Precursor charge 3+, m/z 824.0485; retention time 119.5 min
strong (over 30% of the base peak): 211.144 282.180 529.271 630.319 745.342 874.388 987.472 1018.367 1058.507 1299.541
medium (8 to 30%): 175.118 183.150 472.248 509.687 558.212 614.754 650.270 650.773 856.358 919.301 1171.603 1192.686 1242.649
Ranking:
- M[Oxidation]GPEDDEEVPLALALEDTGPAER [almost certain, 99%]
Modified residues: oxidation on M1; Chemical formula: C103H164N26O42S; Monoisotopic mass: 2469.1217 Da; Bonds covered: 12 of 22; Protein match: CobW C-terminal domain-containing protein (CHLRE_01g052000v5, A0A2K3E861); Protein positions: 1-23; Measured neutral mass: 2469.124 Da; Order taken from the database: M1-E8, P10-L11, P20-E22
Explained peaks: 1018.367 is b9, 874.388 is y8, 987.472 is y9, 282.180 is internal PLA, 745.342 is y7, 630.319 is y6, 211.144 is internal PL, 1058.507 is y10, 529.271 is y5, 1299.541 is b12, 472.248 is y4, 1171.603 is y11, 175.118 is y1, 919.301 is b8, 1242.649 is y12, 183.150 is internal PL-CO

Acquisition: Taxon: Chlamydomonas reinhardtii. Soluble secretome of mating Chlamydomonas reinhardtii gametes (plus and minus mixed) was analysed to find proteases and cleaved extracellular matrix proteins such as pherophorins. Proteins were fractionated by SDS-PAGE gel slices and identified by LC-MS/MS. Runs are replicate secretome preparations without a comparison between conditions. The sample: material: soluble secretome of mating gametes; extract: SDS-PAGE gel slice, tryptic digest. Proteolysis: trypsin. What were the spectra measured on? Orbitrap Fusion.